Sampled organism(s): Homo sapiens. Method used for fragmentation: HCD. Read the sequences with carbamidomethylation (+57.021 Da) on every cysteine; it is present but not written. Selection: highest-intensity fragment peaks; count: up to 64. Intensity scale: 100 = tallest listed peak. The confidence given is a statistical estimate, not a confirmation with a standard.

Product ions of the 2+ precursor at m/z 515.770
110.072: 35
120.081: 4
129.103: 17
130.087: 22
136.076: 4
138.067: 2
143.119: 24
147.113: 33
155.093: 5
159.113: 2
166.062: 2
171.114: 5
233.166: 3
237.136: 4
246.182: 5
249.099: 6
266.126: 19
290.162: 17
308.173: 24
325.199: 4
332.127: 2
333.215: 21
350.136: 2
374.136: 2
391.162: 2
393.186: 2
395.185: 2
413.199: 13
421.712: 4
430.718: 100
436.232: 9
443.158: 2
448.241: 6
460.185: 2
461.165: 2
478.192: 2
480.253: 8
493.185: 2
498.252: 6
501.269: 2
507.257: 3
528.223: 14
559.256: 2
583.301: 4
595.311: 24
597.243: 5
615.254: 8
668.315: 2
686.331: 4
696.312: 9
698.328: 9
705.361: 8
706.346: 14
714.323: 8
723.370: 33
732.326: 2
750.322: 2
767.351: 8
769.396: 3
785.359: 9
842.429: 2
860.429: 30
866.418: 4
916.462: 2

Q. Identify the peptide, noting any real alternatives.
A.
  AVHQFDSVK - 0.99

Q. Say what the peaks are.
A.
| m/z | ion |
|---|---|
| 110.07 | immonium H |
| 120.08 | immonium F |
| 129.10 | y1-H2O |
| 130.09 | y1-NH3 |
| 143.12 | a2 |
| 147.11 | y1 |
| 171.11 | b2 |
| 237.14 | internal VH |
| 246.18 | y2 |
| 266.13 | internal HQ |
| 290.16 | b3-H2O |
| 308.17 | b3 |
| 332.13 | internal FDS-H2O |
| 333.22 | y3 |
| 350.14 | internal FDS |
| 391.16 | internal QFD |
| 393.19 | b7++ |
| 421.71 | y7-H2O++ |
| 430.72 | y7++ |
| 436.23 | b4 |
| 448.24 | y4 |
| 478.19 | internal QFDS |
| 480.25 | y8++ |
| 507.26 | prec-NH3++ |
| 528.22 | internal HQFD |
| 583.30 | b5 |
| 595.31 | y5 |
| 698.33 | b6 |
| 705.36 | y6-H2O |
| 706.35 | y6-NH3 |
| 723.37 | y6 |
| 767.35 | b7-H2O |
| 785.36 | b7 |
| 860.43 | y7 |
| 866.42 | b8-H2O |